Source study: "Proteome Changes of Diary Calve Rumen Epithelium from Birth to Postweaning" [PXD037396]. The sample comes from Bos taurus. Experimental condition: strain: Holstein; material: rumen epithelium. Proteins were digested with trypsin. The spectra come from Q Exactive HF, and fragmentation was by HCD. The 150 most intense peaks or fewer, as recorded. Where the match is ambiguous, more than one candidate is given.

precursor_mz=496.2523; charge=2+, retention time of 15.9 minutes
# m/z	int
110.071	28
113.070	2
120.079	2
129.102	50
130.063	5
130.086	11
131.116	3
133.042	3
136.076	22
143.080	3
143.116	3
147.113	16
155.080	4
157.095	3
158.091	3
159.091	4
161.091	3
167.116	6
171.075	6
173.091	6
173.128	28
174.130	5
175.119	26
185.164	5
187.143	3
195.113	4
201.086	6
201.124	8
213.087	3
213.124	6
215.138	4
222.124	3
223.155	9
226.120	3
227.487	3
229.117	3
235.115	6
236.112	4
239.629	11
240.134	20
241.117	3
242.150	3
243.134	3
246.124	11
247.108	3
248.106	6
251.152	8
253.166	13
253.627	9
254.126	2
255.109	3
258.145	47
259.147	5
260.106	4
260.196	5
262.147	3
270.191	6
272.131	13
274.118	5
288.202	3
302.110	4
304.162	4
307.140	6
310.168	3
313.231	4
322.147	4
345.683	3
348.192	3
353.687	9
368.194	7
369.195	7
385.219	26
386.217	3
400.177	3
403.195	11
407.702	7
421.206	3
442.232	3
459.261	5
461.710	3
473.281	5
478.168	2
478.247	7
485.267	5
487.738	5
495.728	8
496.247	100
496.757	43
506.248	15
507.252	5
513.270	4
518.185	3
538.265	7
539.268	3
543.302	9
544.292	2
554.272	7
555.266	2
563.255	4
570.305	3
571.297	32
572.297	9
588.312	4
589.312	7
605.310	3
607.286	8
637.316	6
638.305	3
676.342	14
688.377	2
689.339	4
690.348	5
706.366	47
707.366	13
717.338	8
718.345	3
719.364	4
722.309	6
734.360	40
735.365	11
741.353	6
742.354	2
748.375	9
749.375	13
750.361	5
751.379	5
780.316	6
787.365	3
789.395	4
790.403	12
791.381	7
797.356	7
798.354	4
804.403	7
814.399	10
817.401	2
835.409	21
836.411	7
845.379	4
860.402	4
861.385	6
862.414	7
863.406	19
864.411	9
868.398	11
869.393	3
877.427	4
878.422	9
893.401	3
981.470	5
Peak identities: y1 147.113, y2 258.145, y3 421.206, y4 607.286, y5 722.309, y6 878.422, b2 270.191, b3 385.219, b4 571.297, b5 734.360, b6 845.379, y1-18 129.102, y1-17 130.086, y2-18 240.134, y2-17 241.117, y3-18 403.195, y6-18 860.402, y6-17 861.385, b2-17 253.166, b3-17 368.194, b4-17 554.272, b5-17 717.338, a4 543.302, a5 706.366, a6 817.401, parent-17^2 487.738, Imm-Y 136.076, Imm-W 159.091, y2 M+1 259.147, b4 M+1 572.297, a5 M+1 707.366, b5-17 M+1 718.345, b5 M+1 735.365
Putative IDs:
1) IRDWYQ[Ammonia-loss]K (75%)
2) another sequence or form (25%)